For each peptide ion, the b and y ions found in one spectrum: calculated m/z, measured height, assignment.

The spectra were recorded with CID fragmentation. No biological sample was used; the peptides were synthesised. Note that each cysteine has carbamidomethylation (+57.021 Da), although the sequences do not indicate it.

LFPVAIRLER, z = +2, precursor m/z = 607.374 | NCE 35
    175.119[41] (y1)
    261.160[39] (b2)
    304.162[8] (y2)
    358.213[11] (b3)
    379.238[13] (y6^2+)
    399.255[9] (b7^2+)
    417.246[40] (y3)
    457.281[12] (b4)
    477.298[999] (y8^2+)
    520.319[11] (b9^2+)
    528.318[16] (b5)
    550.832[154] (y9^2+)
    573.347[16] (y4)
    641.402[11] (b6)
    686.431[30] (y5)
    757.468[36] (y6)
    797.503[65] (b7)
    856.536[21] (y7)
    910.587[13] (b8)
    953.589[130] (y8)
    1039.630[263] (b9)
    1100.657[2] (y9)

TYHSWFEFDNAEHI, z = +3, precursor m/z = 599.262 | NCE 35
    201.592[5] (b3^2+)
    235.124[27] (y4^2+)
    245.108[172] (b4^2+)
    265.118[22] (b2)
    269.161[93] (y2)
    292.145[55] (y5^2+)
    338.148[71] (b5^2+)
    349.659[113] (y6^2+)
    398.203[399] (y3)
    411.682[293] (b6^2+)
    423.193[720] (y7^2+)
    469.241[644] (y4)
    476.203[868] (b7^2+)
    487.714[286] (y8^2+)
    489.209[44] (b4)
    549.738[999] (b8^2+)
    561.249[477] (y9^2+)
    583.283[683] (y5)
    607.251[35] (b9^2+)
    654.288[72] (y10^2+)
    664.273[157] (b10^2+)
    675.289[185] (b5)
    697.804[47] (y11^2+)
    698.310[625] (y6)
    699.791[444] (b11^2+)
    764.312[140] (b12^2+)
    766.334[74] (y12^2+)
    822.357[224] (b6)
    832.842[333] (b13^2+)
    845.379[573] (y7)
    951.400[532] (b7)
    974.421[100] (y8)
    1098.468[55] (b8)
    1121.490[8] (y9)
    1213.495[7] (b9)

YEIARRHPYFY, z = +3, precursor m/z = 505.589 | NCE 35
    182.081[175] (y1)
    293.113[112] (b2)
    317.171[2] (b5^2+)
    329.150[195] (y2)
    363.666[1] (y5^2+)
    395.222[15] (b6^2+)
    406.197[22] (b3)
    441.716[15] (y6^2+)
    463.751[359] (b7^2+)
    477.234[40] (b4)
    512.278[8] (b8^2+)
    519.767[8] (y7^2+)
    555.286[138] (y8^2+)
    589.266[90] (y4)
    593.809[763] (b9^2+)
    611.828[702] (y9^2+)
    633.336[2] (b5)
    667.344[999] (b10^2+)
    676.349[231] (y10^2+)
    726.325[6] (y5)
    789.437[15] (b6)
    882.426[1] (y6)
    926.495[1] (b7)
    1186.612[1] (b9)

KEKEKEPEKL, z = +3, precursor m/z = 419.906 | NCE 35
    132.102[86] (y1)
    195.123[7] (y3^2+)
    243.650[129] (y4^2+)
    258.145[27] (b2)
    260.197[115] (y2)
    308.171[17] (y5^2+)
    322.192[162] (b5^2+)
    372.219[43] (y6^2+)
    386.240[28] (b3)
    386.714[327] (b6^2+)
    389.239[18] (y3)
    435.240[16] (b7^2+)
    436.740[20] (y7^2+)
    486.292[468] (y4)
    499.761[105] (b8^2+)
    500.787[220] (y8^2+)
    515.282[63] (b4)
    563.809[999] (b9^2+)
    565.309[585] (y9^2+)
    615.335[62] (y5)
    643.377[31] (b5)
    743.430[8] (y6)
    772.420[16] (b6)
    872.472[8] (y7)
    998.515[18] (b8)

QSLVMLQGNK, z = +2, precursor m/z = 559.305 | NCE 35
    216.098[65] (b2)
    261.156[74] (y2)
    280.164[3] (y5^2+)
    318.177[286] (y3)
    329.182[78] (b3)
    395.218[58] (y7^2+)
    428.250[323] (b4)
    446.236[421] (y4)
    451.760[49] (y8^2+)
    495.276[70] (y9^2+)
    559.291[1] (b5)
    559.320[1] (y5)
    672.375[52] (b6)
    690.360[999] (y6)
    789.429[304] (y7)
    800.433[70] (b7)
    857.455[42] (b8)
    902.513[192] (y8)
    971.498[82] (b9)
    989.545[38] (y9)

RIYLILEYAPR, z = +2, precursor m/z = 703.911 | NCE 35
    270.192[18] (b2)
    272.172[69] (y2)
    330.216[3] (b5^2+)
    343.209[29] (y3)
    431.245[2] (y7^2+)
    433.256[21] (b3)
    451.279[17] (b7^2+)
    506.272[924] (y4)
    532.811[15] (b8^2+)
    546.340[46] (b4)
    568.329[16] (b9^2+)
    569.319[7] (y9^2+)
    635.315[53] (y5)
    659.424[102] (b5)
    748.399[124] (y6)
    772.508[109] (b6)
    861.483[116] (y7)
    901.551[999] (b7)
    974.567[93] (y8)
    1064.614[153] (b8)
    1135.651[462] (b9)
    1137.630[260] (y9)
    1232.704[74] (b10)
    1250.714[382] (y10)

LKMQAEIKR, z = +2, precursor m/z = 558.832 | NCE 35
    175.119[165] (y1)
    242.186[249] (b2)
    251.146[14] (b4^2+)
    273.174[11] (y4^2+)
    303.214[73] (y2)
    351.186[14] (b6^2+)
    373.227[172] (b3)
    416.298[161] (y3)
    438.242[286] (y7^2+)
    471.776[18] (b8^2+)
    501.285[63] (b4)
    502.289[380] (y8^2+)
    545.341[219] (y4)
    572.323[37] (b5)
    616.378[225] (y5)
    701.365[85] (b6)
    744.436[276] (y6)
    814.449[90] (b7)
    875.477[999] (y7)
    942.544[175] (b8)
    1003.572[13] (y8)

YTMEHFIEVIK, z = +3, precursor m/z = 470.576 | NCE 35
    147.113[8] (y1)
    180.136[1] (y3^2+)
    260.197[6] (y2)
    265.118[90] (b2)
    301.200[2] (y5^2+)
    331.634[12] (b5^2+)
    359.265[14] (y3)
    374.734[29] (y6^2+)
    396.159[13] (b3)
    405.168[8] (b6^2+)
    443.263[60] (y7^2+)
    461.710[19] (b7^2+)
    488.308[39] (y4)
    507.785[32] (y8^2+)
    525.201[3] (b4)
    526.231[10] (b8^2+)
    573.305[999] (y9^2+)
    575.766[12] (b9^2+)
    601.392[39] (y5)
    623.829[509] (y10^2+)
    632.308[5] (b10^2+)
    662.260[13] (b5)
    748.460[31] (y6)
    809.329[3] (b6)
    885.519[10] (y7)
    922.413[1] (b7)
    1014.562[7] (y8)
    1051.455[1] (b8)
    1145.602[1] (y9)
    1150.524[4] (b9)

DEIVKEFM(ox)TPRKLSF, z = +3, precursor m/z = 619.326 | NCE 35
    247.652[10] (y4^2+)
    253.118[66] (y2)
    293.166[2] (b5^2+)
    325.703[5] (y5^2+)
    357.687[30] (b6^2+)
    358.161[332] (b3)
    366.202[12] (y3)
    424.753[18] (y7^2+)
    457.229[97] (b4)
    504.739[31] (b8^2+)
    555.263[50] (b9^2+)
    585.324[14] (b5)
    636.326[411] (y10^2+)
    650.398[30] (y5)
    700.374[881] (y11^2+)
    714.367[135] (b6)
    745.887[57] (b12^2+)
    747.451[189] (y6)
    749.908[999] (y12^2+)
    806.450[730] (y13^2+)
    845.945[119] (b14^2+)
    848.499[102] (y7)
    861.435[30] (b7)
    995.534[31] (y8)
    1008.471[10] (b8)
    1109.518[7] (b9)
    1142.603[37] (y9)
    1206.571[1] (b10)
    1271.645[23] (y10)
    1362.672[1] (b11)
    1399.740[1] (y11)

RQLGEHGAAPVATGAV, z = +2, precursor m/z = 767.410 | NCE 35
    246.145[6] (y3)
    285.167[13] (b2)
    347.193[29] (y4)
    398.251[9] (b3)
    418.230[52] (y5)
    425.220[46] (b8^2+)
    455.272[20] (b4)
    460.738[129] (b9^2+)
    509.265[37] (b10^2+)
    517.298[26] (y6)
    540.278[18] (y12^2+)
    558.799[204] (b11^2+)
    584.315[112] (b5)
    594.318[393] (b12^2+)
    614.351[347] (y7)
    625.330[19] (y14^2+)
    644.841[201] (b13^2+)
    673.352[347] (b14^2+)
    685.388[179] (y8)
    689.360[25] (y15^2+)
    708.871[999] (b15^2+)
    721.374[170] (b6)
    756.425[20] (y9)
    778.395[39] (b7)
    813.446[42] (y10)
    849.433[186] (b8)
    920.470[692] (b9)
    950.505[72] (y11)
    1017.522[32] (b10)
    1079.548[9] (y12)
    1116.591[165] (b11)
    1136.569[34] (y13)
    1187.628[76] (b12)
    1249.654[12] (y14)
    1288.676[6] (b13)
    1377.712[7] (y15)

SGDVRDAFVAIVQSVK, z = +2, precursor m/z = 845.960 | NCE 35
    246.181[7] (y2)
    260.088[5] (b3)
    333.213[36] (y3)
    359.156[3] (b4)
    422.269[1] (y8^2+)
    461.272[37] (y4)
    474.233[16] (b9^2+)
    495.803[25] (y9^2+)
    509.751[77] (b10^2+)
    515.257[20] (b5)
    531.321[5] (y10^2+)
    560.340[89] (y5)
    566.293[55] (b11^2+)
    615.828[23] (b12^2+)
    630.284[43] (b6)
    666.885[27] (y12^2+)
    673.424[45] (y6)
    679.857[4] (b13^2+)
    701.321[27] (b7)
    716.420[999] (y13^2+)
    723.373[20] (b14^2+)
    744.461[70] (y7)
    772.907[4] (b15^2+)
    773.933[32] (y14^2+)
    802.444[19] (y15^2+)
    848.390[11] (b8)
    947.458[105] (b9)
    990.598[38] (y9)
    1018.495[173] (b10)
    1061.635[50] (y10)
    1131.579[239] (b11)
    1176.662[43] (y11)
    1230.648[166] (b12)
    1332.763[3] (y12)
    1358.706[72] (b13)
    1431.832[13] (y13)
    1445.738[30] (b14)
    1544.807[54] (b15)
    1546.859[4] (y14)